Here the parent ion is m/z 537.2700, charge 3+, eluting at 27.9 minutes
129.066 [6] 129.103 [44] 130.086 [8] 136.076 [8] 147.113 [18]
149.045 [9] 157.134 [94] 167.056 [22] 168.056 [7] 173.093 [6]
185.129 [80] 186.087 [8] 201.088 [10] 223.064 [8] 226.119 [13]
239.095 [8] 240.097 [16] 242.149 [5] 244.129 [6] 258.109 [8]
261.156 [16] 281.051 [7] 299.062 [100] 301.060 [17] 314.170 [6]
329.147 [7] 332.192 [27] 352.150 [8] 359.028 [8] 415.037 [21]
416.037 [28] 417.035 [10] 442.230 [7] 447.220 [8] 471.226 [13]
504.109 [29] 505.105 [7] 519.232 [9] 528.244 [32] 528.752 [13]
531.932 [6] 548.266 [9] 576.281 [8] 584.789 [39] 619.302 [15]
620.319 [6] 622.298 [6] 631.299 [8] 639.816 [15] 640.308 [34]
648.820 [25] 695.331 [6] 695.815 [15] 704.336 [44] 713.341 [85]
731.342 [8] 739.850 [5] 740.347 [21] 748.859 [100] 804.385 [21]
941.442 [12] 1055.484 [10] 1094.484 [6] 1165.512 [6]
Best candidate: LAEQLNHGQATDANK - 0.99
Precursor error: +1.6 ppm | Intensity explained: 68% | Protein: Cand-1 (WBGene00280363, A0A2A6C1F5) | Residues: 834-848 | Observed mass: 1608.788 Da | Order taken from the database: G8-Q9
Fragment ions:
ion	m/z
y1	147.113
y2	261.156
y3	332.192
y4	447.220
y5	548.266
y6	619.302
y8	804.385
y9	941.442
y9^2	471.226
y10	1055.484
y10^2	528.244
y11^2	584.789
y12^2	648.820
y13^2	713.341
y14^2	748.859
b2	185.129
b3	314.170
b4	442.230
y1-H2O	129.103
y1-NH3	130.086
y2-NH3	244.129
y11-NH3^2	576.281
y12-NH3^2	640.308
y13-H2O^2	704.336
y14-H2O^2	739.850
y14-NH3^2	740.347
b12-NH3^2	631.299
a2	157.134
internal-AT	173.093
internal-GQ	186.087
internal-AE	201.088
internal-EQ-H2O	240.097
internal-QL	242.149
internal-EQ	258.109
internal-AEQ	329.147

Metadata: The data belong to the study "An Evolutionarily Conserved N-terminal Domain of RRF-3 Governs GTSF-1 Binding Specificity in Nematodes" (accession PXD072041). The study covers Caenorhabditis briggsae and Pristionchus pacificus. Proteolysis: trypsin. For these measurements the instrument was Q Exactive Plus and fragmentation was done by HCD.